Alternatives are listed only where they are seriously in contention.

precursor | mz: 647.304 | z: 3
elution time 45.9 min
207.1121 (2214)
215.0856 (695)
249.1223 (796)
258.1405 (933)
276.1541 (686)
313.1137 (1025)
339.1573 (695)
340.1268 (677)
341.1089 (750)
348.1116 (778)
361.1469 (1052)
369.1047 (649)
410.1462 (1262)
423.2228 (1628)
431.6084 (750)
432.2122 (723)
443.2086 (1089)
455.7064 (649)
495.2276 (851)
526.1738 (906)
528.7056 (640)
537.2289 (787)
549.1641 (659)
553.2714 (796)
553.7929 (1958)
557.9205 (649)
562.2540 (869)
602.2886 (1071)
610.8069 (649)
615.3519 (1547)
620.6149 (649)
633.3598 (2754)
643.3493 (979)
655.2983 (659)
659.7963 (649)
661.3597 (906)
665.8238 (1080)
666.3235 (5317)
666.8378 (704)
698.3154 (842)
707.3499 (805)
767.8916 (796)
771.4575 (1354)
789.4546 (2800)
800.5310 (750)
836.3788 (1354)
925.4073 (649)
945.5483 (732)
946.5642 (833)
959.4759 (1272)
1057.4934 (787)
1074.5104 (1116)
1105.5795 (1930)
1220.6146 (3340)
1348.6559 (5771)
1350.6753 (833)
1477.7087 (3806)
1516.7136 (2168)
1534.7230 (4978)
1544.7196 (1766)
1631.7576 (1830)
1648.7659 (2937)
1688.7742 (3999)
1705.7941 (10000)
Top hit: SFGNGEQDC[+57.0215]GVRPLFEK
How sure: 0.99
Runners-up: none found
PTMs: carbamidomethylation on C9
Calculated monoisotopic mass: 1938.8894 Da
Share of listed intensity explained: 62%
Bond coverage: 12 of 16
Order taken from the database: S1-F2, G10-V11, P13-L14, E16-K17
Labelled peaks: 207.1121 a2, 258.1405 y2-H2O, 276.1541 y2, 423.2228 y3, 602.2886 y10-NH3++, 610.8069 y10++, 615.3519 y5-H2O, 633.3598 y5, 665.8238 y11-H2O++, 666.3235 y11-NH3++, 789.4546 y6, 945.5483 y8, 1105.5795 y9, 1220.6146 y10, 1348.6559 y11, 1477.7087 y12, 1516.7136 y13-H2O, 1534.7230 y13, 1631.7576 y14-NH3, 1648.7659 y14, 1688.7742 y15-NH3, 1705.7941 y15

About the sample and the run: Digest: trypsin. MS/MS acquired on timsTOF Pro.